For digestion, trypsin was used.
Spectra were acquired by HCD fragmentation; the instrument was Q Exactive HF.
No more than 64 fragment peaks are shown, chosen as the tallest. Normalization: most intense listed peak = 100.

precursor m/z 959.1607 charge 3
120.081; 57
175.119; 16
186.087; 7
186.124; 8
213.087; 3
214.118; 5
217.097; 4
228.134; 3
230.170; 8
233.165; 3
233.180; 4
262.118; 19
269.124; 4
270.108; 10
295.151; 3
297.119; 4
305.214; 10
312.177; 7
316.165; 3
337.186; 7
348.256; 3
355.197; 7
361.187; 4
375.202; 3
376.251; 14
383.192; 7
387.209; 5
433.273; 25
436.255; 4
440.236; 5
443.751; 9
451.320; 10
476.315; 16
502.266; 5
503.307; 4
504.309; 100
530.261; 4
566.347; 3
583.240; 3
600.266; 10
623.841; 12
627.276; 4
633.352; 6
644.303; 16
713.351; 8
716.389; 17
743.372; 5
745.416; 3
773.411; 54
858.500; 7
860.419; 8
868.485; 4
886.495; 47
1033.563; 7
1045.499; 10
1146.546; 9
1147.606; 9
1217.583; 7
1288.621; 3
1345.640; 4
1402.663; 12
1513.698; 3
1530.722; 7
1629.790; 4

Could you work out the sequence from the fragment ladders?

The precursor is at m/z 959.1607, its charge is 3+, and its neutral mass is 2874.460 Da.

y ladder, starting at 19.018 for water plus a proton, read from the C-terminus:
y1 175.119: +156.101 = R
y2 312.177: +137.058 = H
y3 440.236: +128.059 = Q
y4 600.266: +160.030 = C(+57.02)
y5 713.351: +113.085 = L/I
y6 860.419: +147.068 = F
y8 1045.499: +185.080 = tentatively A + N, or G + Q, order unknown
y9 1146.546: +101.047 = T
y10 1217.583: +71.037 = A
y11 1288.621: +71.038 = A
y12 1345.640: +57.019 = G
y13 1402.663: +57.023 = G
y14 1530.722: +128.059 = Q
y15 1629.790: +99.068 = V
Intact peptide (MH+) less the final y ion: 1245.68 = an unassigned stretch

The b ladder begins at 1.007 (a proton) and is read from the N-terminus:
b1 376.251: +375.244 = A with the terminal +304.21
b2 433.273: +57.022 = G
b3 504.309: +71.036 = A
b5 716.389: +212.080 = tentatively D + P, order unknown
b6 773.411: +57.022 = G
b7 886.495: +113.084 = L/I
b8 1033.563: +147.068 = F
b9 1147.606: +114.043 = N

From b 1147.606, y 1629.790 and the neutral mass: 99.08 = V

Together the steps give [+304.2071]-AGA[gap 212.080]GLFNVVQGGAAT[gap 185.080]FLC[+57.0215]QHR, with each open stretch written as its mass. Leu and Ile weigh the same, so both are written L.

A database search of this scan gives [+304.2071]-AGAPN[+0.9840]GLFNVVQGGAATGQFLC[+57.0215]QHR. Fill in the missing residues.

Gap 212.080 -> PN[+0.9840] (212.080)
Gap 185.080 -> GQ (185.080)
The peptide's calculated mass is 2874.452 Da.

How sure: 0.95
Marked peaks: 120.081 is F immonium, 175.119 is y1, 186.087 is int. QG, 186.124 is int. NV-CO, 213.087 is int. PN[+0.9840], 214.118 is int. NV, 228.134 is int. VQ, 262.118 is int. FN, 270.108 is int. PN[+0.9840]G, 295.151 is y2-NH3, 305.214 is whole tag, 312.177 is y2, 348.256 is a1, 361.187 is int. FNV, 375.202 is int. LFN, 376.251 is b1, 383.192 is int. PN[+0.9840]GL, 433.273 is b2, 440.236 is y3, 476.315 is a3, 504.309 is b3, 530.261 is int. PN[+0.9840]GLF, 583.240 is y4-NH3, 600.266 is y4, 644.303 is int. PN[+0.9840]GLFN, 713.351 is y5, 716.389 is b5, 745.416 is a6, 773.411 is b6, 858.500 is a7, 860.419 is y6, 868.485 is b7-H2O, 886.495 is b7, 1033.563 is b8, 1045.499 is y8, 1146.546 is y9, 1147.606 is b9, 1217.583 is y10, 1288.621 is y11, 1345.640 is y12, 1402.663 is y13, 1513.698 is y14-NH3, 1530.722 is y14, 1629.790 is y15